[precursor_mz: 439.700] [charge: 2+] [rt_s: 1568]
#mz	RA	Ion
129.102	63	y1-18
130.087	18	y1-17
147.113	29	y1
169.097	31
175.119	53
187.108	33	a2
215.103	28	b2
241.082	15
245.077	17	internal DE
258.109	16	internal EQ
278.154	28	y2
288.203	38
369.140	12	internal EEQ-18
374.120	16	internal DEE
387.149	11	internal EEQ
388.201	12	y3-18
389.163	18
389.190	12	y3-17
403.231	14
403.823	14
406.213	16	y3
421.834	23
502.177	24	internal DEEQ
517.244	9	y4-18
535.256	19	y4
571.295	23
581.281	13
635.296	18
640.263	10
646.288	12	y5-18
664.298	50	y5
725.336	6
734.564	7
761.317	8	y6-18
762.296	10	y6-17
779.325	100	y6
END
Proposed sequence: VDEEQMK (prob. 99%)
Mods: none
Chemical formula: C35H59N9O15S
Theoretical neutral mass: 877.3851 Da
Explained intensity: 66%
Backbone bonds with an ion: 6 of 6
Species: Homo sapiens
Precursor neutral mass: 877.385 Da

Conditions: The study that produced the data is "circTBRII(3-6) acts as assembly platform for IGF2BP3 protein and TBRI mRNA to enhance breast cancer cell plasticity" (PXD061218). Biological source: Homo sapiens. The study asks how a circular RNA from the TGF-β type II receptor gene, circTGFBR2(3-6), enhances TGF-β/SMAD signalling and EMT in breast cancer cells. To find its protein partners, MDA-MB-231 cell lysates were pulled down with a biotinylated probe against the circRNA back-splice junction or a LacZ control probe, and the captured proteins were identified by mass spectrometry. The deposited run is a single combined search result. Conditions of this sample: strain: MDA-MB-231; material: cell lysate; extract: RNA pull-down with biotinylated antisense probe, on-bead tryptic digest. Peptides were produced with trypsin as the protease. Mass spectrometer Orbitrap Exploris 480, fragmentation HCD.